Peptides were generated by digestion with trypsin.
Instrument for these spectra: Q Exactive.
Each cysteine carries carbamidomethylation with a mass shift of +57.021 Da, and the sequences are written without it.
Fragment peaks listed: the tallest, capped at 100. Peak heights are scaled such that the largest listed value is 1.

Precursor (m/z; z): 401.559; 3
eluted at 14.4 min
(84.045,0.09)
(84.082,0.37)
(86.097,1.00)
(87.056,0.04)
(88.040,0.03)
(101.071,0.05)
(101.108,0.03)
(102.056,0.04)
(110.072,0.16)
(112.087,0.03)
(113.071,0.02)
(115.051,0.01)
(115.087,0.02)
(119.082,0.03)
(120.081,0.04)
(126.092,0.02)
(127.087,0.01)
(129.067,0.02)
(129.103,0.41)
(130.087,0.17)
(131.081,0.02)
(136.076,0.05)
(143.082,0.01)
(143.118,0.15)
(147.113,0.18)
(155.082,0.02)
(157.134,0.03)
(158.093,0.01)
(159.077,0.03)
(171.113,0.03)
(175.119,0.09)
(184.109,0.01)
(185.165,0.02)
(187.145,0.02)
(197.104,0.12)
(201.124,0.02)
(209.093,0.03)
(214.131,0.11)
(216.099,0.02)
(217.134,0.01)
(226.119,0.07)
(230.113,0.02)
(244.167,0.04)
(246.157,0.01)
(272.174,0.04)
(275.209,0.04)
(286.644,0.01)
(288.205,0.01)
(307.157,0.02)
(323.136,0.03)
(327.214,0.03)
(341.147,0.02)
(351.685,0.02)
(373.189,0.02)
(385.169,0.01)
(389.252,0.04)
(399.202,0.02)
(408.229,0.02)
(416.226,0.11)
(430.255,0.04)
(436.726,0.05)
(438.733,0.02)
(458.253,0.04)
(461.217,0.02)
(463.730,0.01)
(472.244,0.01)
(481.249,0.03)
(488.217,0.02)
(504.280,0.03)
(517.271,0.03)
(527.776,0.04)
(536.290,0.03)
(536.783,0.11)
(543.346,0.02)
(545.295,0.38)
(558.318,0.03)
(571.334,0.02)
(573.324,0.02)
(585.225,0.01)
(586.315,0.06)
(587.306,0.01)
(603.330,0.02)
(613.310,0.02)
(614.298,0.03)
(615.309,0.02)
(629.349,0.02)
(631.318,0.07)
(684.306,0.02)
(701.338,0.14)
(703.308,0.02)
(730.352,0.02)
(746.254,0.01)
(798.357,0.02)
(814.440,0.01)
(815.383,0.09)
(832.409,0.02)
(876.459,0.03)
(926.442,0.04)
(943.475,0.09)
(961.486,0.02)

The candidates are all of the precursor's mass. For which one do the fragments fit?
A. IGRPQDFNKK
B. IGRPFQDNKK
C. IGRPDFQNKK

Selected: B, IGRPFQDNKK.

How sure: 99%
Fragment assignments:
immonium Q-NH3	84.045
immonium K-NH3	84.082
immonium L/I	86.097
immonium N	87.056
immonium D	88.040
immonium Q	101.071
immonium K	101.108
immonium R-NH3	112.087
immonium F	120.081
y1-H2O	129.103
y1-NH3	130.087
a2	143.118
y1	147.113
b2	171.113
y2	275.209
b3	327.214
internal PFQ	373.189
y3	389.252
b7-NH3++	399.202
y7++	438.733
internal GRPF	458.253
internal PFQD	488.217
y4	504.280
y9-H2O++	536.290
y9-NH3++	536.783
y9++	545.295
b5	571.334
y5-NH3	615.309
internal PFQDNK	730.352
y7	876.459